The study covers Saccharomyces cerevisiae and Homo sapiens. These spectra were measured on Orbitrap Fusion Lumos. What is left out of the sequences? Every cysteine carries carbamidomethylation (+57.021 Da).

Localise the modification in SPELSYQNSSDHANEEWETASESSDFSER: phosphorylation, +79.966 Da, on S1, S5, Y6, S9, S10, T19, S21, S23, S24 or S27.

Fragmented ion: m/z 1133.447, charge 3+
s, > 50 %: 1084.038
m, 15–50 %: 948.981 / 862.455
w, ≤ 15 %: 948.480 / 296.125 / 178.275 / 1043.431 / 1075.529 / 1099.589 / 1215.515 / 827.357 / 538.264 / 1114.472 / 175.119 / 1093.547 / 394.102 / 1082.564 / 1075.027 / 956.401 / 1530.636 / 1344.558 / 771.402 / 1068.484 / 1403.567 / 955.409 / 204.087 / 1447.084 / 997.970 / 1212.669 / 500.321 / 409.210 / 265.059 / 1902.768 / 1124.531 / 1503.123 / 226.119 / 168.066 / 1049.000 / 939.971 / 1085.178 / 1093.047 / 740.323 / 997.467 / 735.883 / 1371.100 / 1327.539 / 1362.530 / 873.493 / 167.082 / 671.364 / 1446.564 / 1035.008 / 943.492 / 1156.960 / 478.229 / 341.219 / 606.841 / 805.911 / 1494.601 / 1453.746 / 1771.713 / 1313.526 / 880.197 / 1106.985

The modified site is S1, giving S(+79.97)PELSYQNSSDHANEEWETASESSDFSER. Ion evidence (b2 at 265.059, b3 at 394.102 and y26++ at 1503.123) fits S1, not S5. The observation of b2 at 265.059, b3 at 394.102 and y26++ at 1503.123 is consistent with S1 and inconsistent with Y6. A modification at S1 accounts for b2 at 265.059, b3 at 394.102 and y26++ at 1503.123, whereas one at S9 does not.

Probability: 99%
Explained peaks: [(167.08, "b2-H3PO4"), (175.12, "y1"), (265.06, "b2"), (296.13, "b3-H3PO4"), (394.10, "b3"), (409.21, "b4-H3PO4"), (538.26, "y4"), (740.32, "y6"), (827.36, "y7"), (956.40, "y8"), (1043.43, "y9"), (1114.47, "y10"), (1156.96, "y20++"), (1215.52, "y11"), (1344.56, "y12"), (1494.60, "y26-NH3++"), (1503.12, "y26++"), (1530.64, "y13"), (1771.71, "y15-NH3"), (1902.77, "y16")]